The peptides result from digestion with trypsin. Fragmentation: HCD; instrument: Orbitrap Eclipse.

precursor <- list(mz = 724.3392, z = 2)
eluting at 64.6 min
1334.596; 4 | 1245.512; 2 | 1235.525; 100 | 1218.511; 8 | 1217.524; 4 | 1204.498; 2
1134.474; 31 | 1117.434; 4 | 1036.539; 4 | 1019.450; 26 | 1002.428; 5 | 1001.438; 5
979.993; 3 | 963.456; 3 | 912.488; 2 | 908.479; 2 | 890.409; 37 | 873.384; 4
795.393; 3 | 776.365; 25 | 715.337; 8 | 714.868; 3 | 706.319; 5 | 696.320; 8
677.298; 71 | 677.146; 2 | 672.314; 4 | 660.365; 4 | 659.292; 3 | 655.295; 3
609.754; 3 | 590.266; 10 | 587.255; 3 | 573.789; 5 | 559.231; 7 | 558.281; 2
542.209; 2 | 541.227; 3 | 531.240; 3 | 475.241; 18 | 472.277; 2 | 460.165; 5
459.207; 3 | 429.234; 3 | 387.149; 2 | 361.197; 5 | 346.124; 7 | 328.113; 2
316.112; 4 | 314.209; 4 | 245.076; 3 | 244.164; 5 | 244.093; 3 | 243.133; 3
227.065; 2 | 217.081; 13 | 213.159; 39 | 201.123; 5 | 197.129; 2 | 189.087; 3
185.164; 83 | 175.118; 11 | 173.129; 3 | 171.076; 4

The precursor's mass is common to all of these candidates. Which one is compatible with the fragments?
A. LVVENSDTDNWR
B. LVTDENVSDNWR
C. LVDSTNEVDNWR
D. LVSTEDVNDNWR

Which one? B, LVTDENVSDNWR. b and y ions with a match: 7 for A, 16 for B, 7 for C and 7 for D.

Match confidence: 99%
Annotation: {"internal VT-CO": 173.129, "y1": 175.118, "a2": 185.164, "internal TD-CO": 189.087, "internal VT": 201.123, "b2": 213.159, "internal TD": 217.081, "internal DE-H2O": 227.065, "internal EN": 244.093, "internal DE": 245.076, "b3": 314.209, "internal TDE-H2O": 328.113, "internal TDE": 346.124, "y2": 361.197, "b4": 429.234, "internal TDEN": 460.165, "y3": 475.241, "b5": 558.281, "y9-NH3++": 559.231, "y4": 590.266, "y10-NH3++": 609.754, "b6-NH3": 655.295, "y5-H2O": 659.292, "b6": 672.314, "y5": 677.298, "precursor-H2O++": 715.337, "y6": 776.365, "y7-NH3": 873.384, "y7": 890.409, "y8-H2O": 1001.438, "y8-NH3": 1002.428, "y8": 1019.450, "y9": 1134.474, "y10-H2O": 1217.524, "y10": 1235.525, "y11": 1334.596}